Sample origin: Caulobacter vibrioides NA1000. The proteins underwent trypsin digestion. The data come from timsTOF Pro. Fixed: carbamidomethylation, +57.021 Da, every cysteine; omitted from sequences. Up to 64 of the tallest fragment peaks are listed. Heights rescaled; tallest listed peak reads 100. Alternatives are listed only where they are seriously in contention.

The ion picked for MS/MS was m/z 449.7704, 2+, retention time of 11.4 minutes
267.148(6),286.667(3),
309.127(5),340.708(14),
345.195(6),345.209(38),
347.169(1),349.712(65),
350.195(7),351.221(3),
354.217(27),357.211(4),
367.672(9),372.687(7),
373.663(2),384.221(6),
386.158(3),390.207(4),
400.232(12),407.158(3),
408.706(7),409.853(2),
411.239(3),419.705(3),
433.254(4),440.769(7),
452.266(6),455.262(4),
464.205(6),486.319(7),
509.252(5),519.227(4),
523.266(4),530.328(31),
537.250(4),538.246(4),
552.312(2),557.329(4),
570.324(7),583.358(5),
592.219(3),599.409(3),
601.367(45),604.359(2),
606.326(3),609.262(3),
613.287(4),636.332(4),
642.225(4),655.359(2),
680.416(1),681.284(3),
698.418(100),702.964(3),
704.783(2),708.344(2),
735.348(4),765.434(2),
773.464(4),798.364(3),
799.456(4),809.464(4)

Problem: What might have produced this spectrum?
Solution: VTPAGKPTK
Probability correct: 0.99

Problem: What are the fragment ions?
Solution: 340.708 is y7-H2O(2+) | 345.209 is y3 | 349.712 is y7(2+) | 384.221 is GKPT internal | 400.232 is y8(2+) | 440.769 is precursor-H2O(2+) | 530.328 is y5 | 552.312 is PAGKPT internal | 583.358 is y6-H2O | 601.367 is y6 | 680.416 is y7-H2O | 698.418 is y7 | 799.456 is y8